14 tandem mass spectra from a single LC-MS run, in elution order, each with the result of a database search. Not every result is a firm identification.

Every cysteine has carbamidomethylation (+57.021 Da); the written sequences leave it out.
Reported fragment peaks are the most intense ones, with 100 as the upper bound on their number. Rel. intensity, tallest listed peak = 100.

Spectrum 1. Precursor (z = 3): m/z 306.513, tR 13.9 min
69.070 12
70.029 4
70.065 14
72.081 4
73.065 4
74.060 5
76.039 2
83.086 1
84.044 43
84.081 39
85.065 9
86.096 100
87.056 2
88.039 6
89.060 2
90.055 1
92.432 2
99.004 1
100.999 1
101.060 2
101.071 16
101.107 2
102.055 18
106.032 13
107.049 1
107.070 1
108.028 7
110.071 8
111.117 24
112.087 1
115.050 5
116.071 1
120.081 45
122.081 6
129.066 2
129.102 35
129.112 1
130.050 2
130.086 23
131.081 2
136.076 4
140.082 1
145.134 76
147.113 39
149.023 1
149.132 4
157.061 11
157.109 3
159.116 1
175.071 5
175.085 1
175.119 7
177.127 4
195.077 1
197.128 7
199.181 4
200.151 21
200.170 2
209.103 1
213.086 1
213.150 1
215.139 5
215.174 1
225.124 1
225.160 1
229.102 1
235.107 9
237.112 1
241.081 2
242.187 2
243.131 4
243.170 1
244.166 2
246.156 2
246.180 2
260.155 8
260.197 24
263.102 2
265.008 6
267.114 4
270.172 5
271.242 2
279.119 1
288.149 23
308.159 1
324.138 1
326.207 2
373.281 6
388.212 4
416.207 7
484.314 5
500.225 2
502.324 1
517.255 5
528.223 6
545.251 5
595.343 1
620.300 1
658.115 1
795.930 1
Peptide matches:
#1 RMQEILK [0.98]
Modified residues: none; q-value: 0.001; Species: Helicobacter pylori
Peaks accounted for:
* 74.06 = y1^2+
* 84.04 = imm. E-H2O
* 84.08 = imm. K-NH3
* 86.10 = imm. L/I
* 101.07 = imm. Q
* 101.11 = imm. K
* 102.06 = imm. E
* 112.09 = imm. R-NH3
* 129.10 = y1-H2O
* 129.11 = a1
* 130.09 = y1-NH3
* 147.11 = y1
* 242.19 = y2-H2O
* 243.17 = y2-NH3
* 260.16 = a2
* 260.20 = y2
* 288.15 = b2
* 373.28 = y3
* 388.21 = a3
* 416.21 = b3
* 484.31 = y4-H2O
* 502.32 = y4
* 517.26 = a4
* 528.22 = b4-NH3
* 545.25 = b4

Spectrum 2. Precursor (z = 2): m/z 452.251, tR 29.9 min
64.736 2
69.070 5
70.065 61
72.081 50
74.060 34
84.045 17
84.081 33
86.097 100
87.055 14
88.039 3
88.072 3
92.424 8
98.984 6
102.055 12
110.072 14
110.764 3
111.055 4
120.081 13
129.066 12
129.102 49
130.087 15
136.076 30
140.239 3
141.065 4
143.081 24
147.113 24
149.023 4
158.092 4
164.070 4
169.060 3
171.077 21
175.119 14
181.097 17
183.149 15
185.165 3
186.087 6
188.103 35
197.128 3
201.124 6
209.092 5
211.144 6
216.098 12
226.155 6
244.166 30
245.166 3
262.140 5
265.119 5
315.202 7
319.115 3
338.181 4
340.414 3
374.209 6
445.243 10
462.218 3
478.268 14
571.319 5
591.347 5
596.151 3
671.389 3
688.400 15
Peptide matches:
#1 NTPIYAPK [0.99]
Modified residues: none; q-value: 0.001
Peaks accounted for:
* 70.07 = imm. P
* 74.06 = imm. T
* 84.08 = imm. K-NH3
* 86.10 = imm. L/I
* 87.06 = a1
* 129.10 = y1-H2O
* 130.09 = y1-NH3
* 136.08 = imm. Y
* 147.11 = y1
* 183.15 = internal-PI-CO
* 188.10 = a2
* 211.14 = internal-PI
* 216.10 = b2
* 226.16 = y2-H2O
* 244.17 = y2
* 245.17 = y2 isotope
* 315.20 = y3
* 374.21 = internal-PIY
* 445.24 = internal-PIYA
* 478.27 = y4
* 591.35 = y5
* 688.40 = y6

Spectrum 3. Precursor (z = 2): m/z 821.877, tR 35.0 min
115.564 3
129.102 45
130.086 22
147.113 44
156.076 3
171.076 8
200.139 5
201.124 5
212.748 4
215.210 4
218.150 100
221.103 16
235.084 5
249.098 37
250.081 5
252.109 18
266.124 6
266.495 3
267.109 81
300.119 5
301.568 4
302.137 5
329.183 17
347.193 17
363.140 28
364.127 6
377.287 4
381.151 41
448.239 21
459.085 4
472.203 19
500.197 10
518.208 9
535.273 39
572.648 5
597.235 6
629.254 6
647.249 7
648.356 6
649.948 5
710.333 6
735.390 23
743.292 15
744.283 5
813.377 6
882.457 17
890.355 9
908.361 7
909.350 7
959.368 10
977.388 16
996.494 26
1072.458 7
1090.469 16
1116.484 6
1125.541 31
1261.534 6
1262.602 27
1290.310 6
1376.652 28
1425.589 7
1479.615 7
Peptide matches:
#1 EHNHENFSISTEAK [0.99]
Modified residues: none; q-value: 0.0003
Peaks accounted for:
* 129.10 = y1-H2O
* 130.09 = y1-NH3
* 147.11 = y1
* 200.14 = y2-H2O
* 201.12 = y2-NH3
* 218.15 = y2
* 249.10 = b2-H2O
* 252.11 = internal-HN
* 267.11 = b2
* 302.14 = internal-TEA
* 329.18 = y3-H2O
* 347.19 = y3
* 363.14 = b3-H2O
* 364.13 = b3-NH3
* 381.15 = b3
* 448.24 = y4
* 500.20 = b4-H2O
* 518.21 = b4
* 535.27 = y5
* 647.25 = b5
* 648.36 = y6
* 735.39 = y7
* 743.29 = b6-H2O
* 882.46 = y8
* 890.36 = b7-H2O
* 908.36 = b7
* 977.39 = b8-H2O
* 996.49 = y9
* 1090.47 = b9-H2O
* 1125.54 = y10
* 1262.60 = y11
* 1376.65 = y12
* 1425.59 = b12
* 1479.62 = b13-NH3

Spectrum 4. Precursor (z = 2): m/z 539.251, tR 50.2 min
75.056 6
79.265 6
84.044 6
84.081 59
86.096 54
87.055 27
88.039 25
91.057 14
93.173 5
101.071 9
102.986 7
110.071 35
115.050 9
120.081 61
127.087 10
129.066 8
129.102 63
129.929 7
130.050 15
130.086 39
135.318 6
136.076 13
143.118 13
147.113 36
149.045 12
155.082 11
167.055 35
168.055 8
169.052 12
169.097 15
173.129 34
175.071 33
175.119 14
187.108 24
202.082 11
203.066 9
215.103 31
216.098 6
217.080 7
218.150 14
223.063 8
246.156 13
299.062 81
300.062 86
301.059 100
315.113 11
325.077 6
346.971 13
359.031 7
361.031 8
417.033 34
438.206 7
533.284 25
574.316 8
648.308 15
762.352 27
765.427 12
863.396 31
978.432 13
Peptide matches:
#1 VDTNDTWAR [0.90]
Modified residues: none; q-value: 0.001
Peaks accounted for:
* 87.06 = imm. N
* 88.04 = imm. D
* 175.12 = y1
* 187.11 = a2
* 215.10 = b2
* 246.16 = y2
* 533.28 = y4
* 648.31 = y5
* 762.35 = y6
* 863.40 = y7
* 978.43 = y8

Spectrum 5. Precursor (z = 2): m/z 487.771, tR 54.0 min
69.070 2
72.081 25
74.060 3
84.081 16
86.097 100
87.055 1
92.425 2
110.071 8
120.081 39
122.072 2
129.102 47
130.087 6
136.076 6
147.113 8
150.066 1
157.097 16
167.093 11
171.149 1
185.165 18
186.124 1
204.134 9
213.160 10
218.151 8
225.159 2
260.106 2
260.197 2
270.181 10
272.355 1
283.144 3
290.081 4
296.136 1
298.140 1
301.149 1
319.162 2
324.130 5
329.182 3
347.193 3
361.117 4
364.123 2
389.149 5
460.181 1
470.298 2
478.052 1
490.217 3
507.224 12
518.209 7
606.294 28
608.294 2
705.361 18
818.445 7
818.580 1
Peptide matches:
#1 GVIVVCEAK [0.99]
Modified residues: only the fixed ones; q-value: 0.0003; Species: Helicobacter pylori
Peaks accounted for:
* 72.08 = imm. V
* 84.08 = imm. K-NH3
* 86.10 = imm. L/I
* 129.10 = a2
* 130.09 = y1-NH3
* 147.11 = y1
* 157.10 = b2
* 185.17 = internal-VI-CO
* 213.16 = internal-VI
* 218.15 = y2
* 260.11 = internal-VC
* 270.18 = b3
* 290.08 = internal-CE
* 329.18 = y3-H2O
* 347.19 = y3
* 361.12 = internal-CEA
* 389.15 = internal-VCE
* 507.22 = y4
* 606.29 = y5
* 705.36 = y6
* 818.45 = y7

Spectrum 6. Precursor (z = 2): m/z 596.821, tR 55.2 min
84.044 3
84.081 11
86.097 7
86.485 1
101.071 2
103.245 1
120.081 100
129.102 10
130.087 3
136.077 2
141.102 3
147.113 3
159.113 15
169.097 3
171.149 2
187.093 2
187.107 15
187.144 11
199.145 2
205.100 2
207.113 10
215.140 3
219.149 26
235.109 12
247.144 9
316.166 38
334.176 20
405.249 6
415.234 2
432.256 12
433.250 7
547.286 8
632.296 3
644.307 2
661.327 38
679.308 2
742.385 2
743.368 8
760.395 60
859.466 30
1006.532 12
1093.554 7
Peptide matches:
#1 VSFVVNDREK [0.99]
Modified residues: none; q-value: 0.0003
Peaks accounted for:
* 84.04 = imm. E-H2O
* 84.08 = imm. K-NH3
* 120.08 = imm. F
* 129.10 = y1-H2O
* 130.09 = y1-NH3
* 147.11 = y1
* 159.11 = a2
* 169.10 = b2-H2O
* 171.15 = internal-VV-CO
* 187.11 = b2
* 199.15 = internal-VV
* 207.11 = internal-SF-CO
* 219.15 = internal-FV-CO
* 235.11 = internal-SF
* 247.14 = internal-FV
* 316.17 = b3-H2O
* 334.18 = b3
* 405.25 = a4
* 415.23 = b4-H2O
* 432.26 = y3
* 433.25 = b4
* 547.29 = y4
* 644.31 = y5-NH3
* 661.33 = y5
* 742.39 = y6-H2O
* 743.37 = b7-H2O
* 760.40 = y6
* 859.47 = y7
* 1006.53 = y8
* 1093.55 = y9

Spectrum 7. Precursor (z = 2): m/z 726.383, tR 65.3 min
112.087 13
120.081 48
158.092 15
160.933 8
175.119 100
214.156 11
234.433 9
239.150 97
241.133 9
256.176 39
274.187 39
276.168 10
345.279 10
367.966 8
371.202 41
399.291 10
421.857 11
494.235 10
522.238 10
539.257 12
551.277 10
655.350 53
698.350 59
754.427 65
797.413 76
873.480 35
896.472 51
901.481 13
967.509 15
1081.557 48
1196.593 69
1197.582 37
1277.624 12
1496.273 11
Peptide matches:
#1 VRDNAVVFSTSTR [0.99]
Modified residues: none; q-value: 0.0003; Species: Helicobacter pylori
Peaks accounted for:
* 112.09 = imm. R-NH3
* 120.08 = imm. F
* 158.09 = y1-NH3
* 175.12 = y1
* 239.15 = b2-NH3
* 256.18 = b2
* 276.17 = y2
* 371.20 = b3
* 539.26 = b5-NH3
* 551.28 = y5
* 655.35 = b6
* 698.35 = y6
* 754.43 = b7
* 797.41 = y7
* 896.47 = y8
* 901.48 = b8
* 967.51 = y9
* 1081.56 = y10
* 1196.59 = y11
* 1277.62 = b12

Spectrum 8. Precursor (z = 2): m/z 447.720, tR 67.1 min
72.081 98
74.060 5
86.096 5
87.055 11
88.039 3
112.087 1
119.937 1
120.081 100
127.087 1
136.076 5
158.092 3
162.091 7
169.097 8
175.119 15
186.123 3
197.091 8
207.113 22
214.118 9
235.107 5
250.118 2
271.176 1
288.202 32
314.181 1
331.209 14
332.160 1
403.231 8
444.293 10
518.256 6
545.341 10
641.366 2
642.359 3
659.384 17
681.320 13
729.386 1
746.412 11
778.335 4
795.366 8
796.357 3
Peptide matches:
#1 VNYDDLR [0.99]
Modified residues: none; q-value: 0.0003
Peaks accounted for:
* 72.08 = imm. V
* 86.10 = imm. L/I
* 87.06 = imm. N
* 88.04 = imm. D
* 112.09 = imm. R-NH3
* 136.08 = imm. Y
* 158.09 = y1-NH3
* 175.12 = y1
* 186.12 = a2
* 197.09 = b2-NH3
* 214.12 = b2
* 271.18 = y2-NH3
* 288.20 = y2
* 332.16 = y5-H2O^2+
* 403.23 = y3
* 518.26 = y4
* 681.32 = y5
* 778.34 = y6-NH3
* 795.37 = y6
Apparently also in the isolation window: FSNTLGVR [z=2] - b2 235.11, y3 331.21, y4 444.29, y5 545.34, y6 659.38, y7 746.41

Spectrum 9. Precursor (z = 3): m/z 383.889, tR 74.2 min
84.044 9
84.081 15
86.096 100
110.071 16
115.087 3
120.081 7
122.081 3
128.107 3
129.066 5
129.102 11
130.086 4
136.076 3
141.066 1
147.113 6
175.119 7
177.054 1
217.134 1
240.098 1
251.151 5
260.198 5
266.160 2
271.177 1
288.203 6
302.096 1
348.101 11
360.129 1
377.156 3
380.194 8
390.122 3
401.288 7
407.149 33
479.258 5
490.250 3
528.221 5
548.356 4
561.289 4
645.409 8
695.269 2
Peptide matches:
#1 [Gln->pyro-Glu]-QQHKPFLIR [0.99]
Modified residues: cyclisation to pyroglutamate on the N-terminus; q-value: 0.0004
Peaks accounted for:
* 84.04 = a1
* 84.08 = imm. K-NH3
* 86.10 = imm. L/I
* 110.07 = imm. H
* 120.08 = imm. F
* 175.12 = y1
* 240.10 = b2
* 266.16 = internal-HK
* 271.18 = y2-NH3
* 288.20 = y2
* 360.13 = b3-NH3
* 377.16 = b3
* 401.29 = y3
* 548.36 = y4
* 645.41 = y5

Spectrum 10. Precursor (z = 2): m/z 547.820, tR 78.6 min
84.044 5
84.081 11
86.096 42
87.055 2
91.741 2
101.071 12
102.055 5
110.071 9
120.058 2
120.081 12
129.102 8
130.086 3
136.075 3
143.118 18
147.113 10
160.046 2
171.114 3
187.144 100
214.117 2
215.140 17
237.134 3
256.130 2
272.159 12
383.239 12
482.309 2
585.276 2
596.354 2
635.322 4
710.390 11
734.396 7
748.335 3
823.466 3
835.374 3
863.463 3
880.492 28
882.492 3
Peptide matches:
#1 TLGLNNVHVK [0.99]
Modified residues: none; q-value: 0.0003; Species: Helicobacter pylori
Peaks accounted for:
* 84.08 = imm. K-NH3
* 86.10 = imm. L/I
* 87.06 = imm. N
* 110.07 = imm. H
* 129.10 = y1-H2O
* 130.09 = y1-NH3
* 143.12 = internal-LG-CO
* 147.11 = y1
* 171.11 = internal-LG
* 187.14 = a2
* 214.12 = internal-NV
* 215.14 = b2
* 237.13 = internal-VH
* 272.16 = b3
* 383.24 = y3
* 482.31 = y4
* 596.35 = y5
* 710.39 = y6
* 823.47 = y7
* 863.46 = y8-NH3
* 880.49 = y8

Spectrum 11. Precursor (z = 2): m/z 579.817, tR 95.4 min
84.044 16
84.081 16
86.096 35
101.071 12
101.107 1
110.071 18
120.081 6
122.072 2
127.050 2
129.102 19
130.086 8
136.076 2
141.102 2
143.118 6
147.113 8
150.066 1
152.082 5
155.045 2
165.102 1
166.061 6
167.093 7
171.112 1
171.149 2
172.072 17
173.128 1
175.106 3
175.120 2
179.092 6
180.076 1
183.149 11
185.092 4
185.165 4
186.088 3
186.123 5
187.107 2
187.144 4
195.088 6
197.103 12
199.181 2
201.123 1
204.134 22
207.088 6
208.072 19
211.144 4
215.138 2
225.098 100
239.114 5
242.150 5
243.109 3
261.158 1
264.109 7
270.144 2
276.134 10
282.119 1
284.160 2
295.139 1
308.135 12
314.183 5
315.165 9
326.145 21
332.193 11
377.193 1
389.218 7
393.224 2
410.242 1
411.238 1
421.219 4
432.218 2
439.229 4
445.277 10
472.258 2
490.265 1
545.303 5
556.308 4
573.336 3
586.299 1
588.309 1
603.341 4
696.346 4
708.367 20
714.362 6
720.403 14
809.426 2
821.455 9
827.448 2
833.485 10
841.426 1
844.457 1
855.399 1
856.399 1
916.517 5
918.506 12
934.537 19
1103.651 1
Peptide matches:
#1 SHTIFQLQGK [0.99]
Modified residues: none; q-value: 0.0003
Peaks accounted for:
* 84.04 = imm. Q-NH3
* 84.08 = imm. K-NH3
* 86.10 = imm. L/I
* 101.07 = imm. Q
* 101.11 = imm. K
* 110.07 = imm. H
* 120.08 = imm. F
* 129.10 = y1-H2O
* 130.09 = y1-NH3
* 147.11 = y1
* 186.09 = internal-QG
* 186.12 = y2-H2O
* 187.11 = y2-NH3
* 187.14 = internal-TI-CO
* 197.10 = a2
* 204.13 = y2
* 207.09 = b2-H2O
* 215.14 = internal-TI
* 225.10 = b2
* 239.11 = internal-HT
* 242.15 = internal-QL
* 261.16 = internal-IF
* 276.13 = internal-FQ
* 308.14 = b3-H2O
* 314.18 = y3-H2O
* 315.17 = y3-NH3
* 326.15 = b3
* 332.19 = y3
* 389.22 = internal-IFQ
* 411.24 = a4
* 421.22 = b4-H2O
* 439.23 = b4
* 445.28 = y4
* 490.27 = internal-TIFQ
* 556.31 = y5-NH3
* 573.34 = y5
* 586.30 = b5
* 696.35 = b6-H2O
* 714.36 = b6
* 720.40 = y6
* 809.43 = b7-H2O
* 827.45 = b7
* 833.49 = y7
* 916.52 = y8-H2O
* 934.54 = y8

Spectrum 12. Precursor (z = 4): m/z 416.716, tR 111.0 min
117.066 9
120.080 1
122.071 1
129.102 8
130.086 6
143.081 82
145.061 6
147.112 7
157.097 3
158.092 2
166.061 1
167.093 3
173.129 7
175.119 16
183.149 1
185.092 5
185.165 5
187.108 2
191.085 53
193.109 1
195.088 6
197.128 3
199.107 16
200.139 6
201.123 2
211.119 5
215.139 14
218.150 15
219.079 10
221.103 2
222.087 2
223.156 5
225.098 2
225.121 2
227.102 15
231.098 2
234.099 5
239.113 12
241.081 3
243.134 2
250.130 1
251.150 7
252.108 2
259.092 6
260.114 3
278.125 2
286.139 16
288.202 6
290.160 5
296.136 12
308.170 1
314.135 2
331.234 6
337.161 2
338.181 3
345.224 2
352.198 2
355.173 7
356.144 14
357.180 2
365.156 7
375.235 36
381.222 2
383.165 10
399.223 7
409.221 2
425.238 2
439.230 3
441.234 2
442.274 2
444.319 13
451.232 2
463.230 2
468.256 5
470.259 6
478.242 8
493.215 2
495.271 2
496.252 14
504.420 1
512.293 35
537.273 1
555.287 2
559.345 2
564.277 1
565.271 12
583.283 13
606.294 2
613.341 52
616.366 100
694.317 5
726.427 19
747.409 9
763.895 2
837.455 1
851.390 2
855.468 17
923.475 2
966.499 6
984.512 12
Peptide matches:
#1 SGTHLSPEEITHSIR [0.99]
Modified residues: none; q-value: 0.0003; Species: Helicobacter pylori
Peaks accounted for:
* 117.07 = a2
* 145.06 = b2
* 158.09 = y1-NH3
* 175.12 = y1
* 278.13 = internal-GTH-H2O
* 288.20 = y2
* 296.14 = internal-GTH
* 314.14 = internal-SPE
* 338.18 = internal-HLS
* 352.20 = internal-THL
* 355.17 = a4
* 356.14 = internal-PEE
* 365.16 = b4-H2O
* 375.24 = y3
* 383.17 = b4
* 409.22 = internal-GTHL
* 439.23 = internal-THLS
* 468.26 = a5
* 478.24 = b5-H2O
* 495.27 = y4-NH3
* 496.25 = b5
* 512.29 = y4
* 555.29 = prec^3+
* 565.27 = b6-H2O
* 583.28 = b6
* 613.34 = y5
* 726.43 = y6
* 837.46 = y7-H2O
* 855.47 = y7
* 966.50 = y8-H2O
* 984.51 = y8

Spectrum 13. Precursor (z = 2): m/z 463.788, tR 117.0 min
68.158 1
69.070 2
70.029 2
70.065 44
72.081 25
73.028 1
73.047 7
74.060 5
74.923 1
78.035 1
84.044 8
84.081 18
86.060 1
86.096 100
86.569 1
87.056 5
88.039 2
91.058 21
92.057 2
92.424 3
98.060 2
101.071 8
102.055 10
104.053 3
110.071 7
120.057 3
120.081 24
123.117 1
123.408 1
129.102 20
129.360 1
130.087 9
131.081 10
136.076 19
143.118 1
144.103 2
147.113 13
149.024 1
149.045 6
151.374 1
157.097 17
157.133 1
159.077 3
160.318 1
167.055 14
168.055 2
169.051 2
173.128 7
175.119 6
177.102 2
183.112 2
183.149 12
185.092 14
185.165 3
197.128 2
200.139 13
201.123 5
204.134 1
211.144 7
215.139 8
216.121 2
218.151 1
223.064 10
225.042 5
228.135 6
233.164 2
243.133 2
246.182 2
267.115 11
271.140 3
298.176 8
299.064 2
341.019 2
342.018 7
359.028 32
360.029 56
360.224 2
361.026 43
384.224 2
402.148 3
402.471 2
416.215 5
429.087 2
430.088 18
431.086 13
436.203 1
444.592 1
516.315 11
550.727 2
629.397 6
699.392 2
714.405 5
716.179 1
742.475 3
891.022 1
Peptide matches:
#1 SPLLGVNVK [0.80]
#2 SPILGVNVK [0.15]
Mass alone cannot separate the I and L versions.
Peaks accounted for (top candidate):
* 70.07 = imm. P
* 72.08 = imm. V
* 84.08 = imm. K-NH3
* 86.10 = imm. L/I
* 87.06 = imm. N
* 129.10 = y1-H2O
* 130.09 = y1-NH3
* 147.11 = y1
* 157.10 = a2
* 185.09 = b2
* 246.18 = y2
* 271.14 = internal-GVN
* 298.18 = b3
* 360.22 = y3
* 384.22 = internal-LGVN
* 516.32 = y5
* 629.40 = y6
* 742.48 = y7

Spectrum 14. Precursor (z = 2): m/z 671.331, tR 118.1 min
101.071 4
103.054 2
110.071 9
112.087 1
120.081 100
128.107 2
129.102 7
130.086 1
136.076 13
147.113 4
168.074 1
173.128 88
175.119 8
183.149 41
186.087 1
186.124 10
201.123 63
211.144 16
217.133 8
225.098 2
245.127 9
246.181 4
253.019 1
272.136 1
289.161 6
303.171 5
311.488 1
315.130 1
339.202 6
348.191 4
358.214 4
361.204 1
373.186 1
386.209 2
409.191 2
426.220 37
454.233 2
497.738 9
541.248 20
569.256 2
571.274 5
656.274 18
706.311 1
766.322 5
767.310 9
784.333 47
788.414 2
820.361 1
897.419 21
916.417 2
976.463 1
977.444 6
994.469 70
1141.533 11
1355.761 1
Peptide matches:
#1 SIFPIQDDHNR [0.99]
Modified residues: none; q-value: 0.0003; Species: Helicobacter pylori
Peaks accounted for:
* 101.07 = imm. Q
* 110.07 = imm. H
* 112.09 = imm. R-NH3
* 120.08 = imm. F
* 173.13 = a2
* 175.12 = y1
* 183.15 = internal-PI-CO
* 201.12 = b2
* 211.14 = internal-PI
* 217.13 = internal-FP-CO
* 245.13 = internal-FP
* 272.14 = y2-NH3
* 289.16 = y2
* 339.20 = internal-PIQ
* 348.19 = b3
* 358.21 = internal-IFP
* 409.19 = y3-NH3
* 426.22 = y3
* 497.74 = y8^2+
* 541.25 = y4
* 569.26 = internal-PIQDD
* 571.27 = y9^2+
* 656.27 = y5
* 706.31 = internal-PIQDDH
* 766.32 = y6-H2O
* 767.31 = y6-NH3
* 784.33 = y6
* 897.42 = y7
* 976.46 = y8-H2O
* 977.44 = y8-NH3
* 994.47 = y8
* 1141.53 = y9

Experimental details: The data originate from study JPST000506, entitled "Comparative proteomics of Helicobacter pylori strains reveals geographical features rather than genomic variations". Experimental condition: organism: Helicobacter pylori. The proteins underwent trypsin digestion.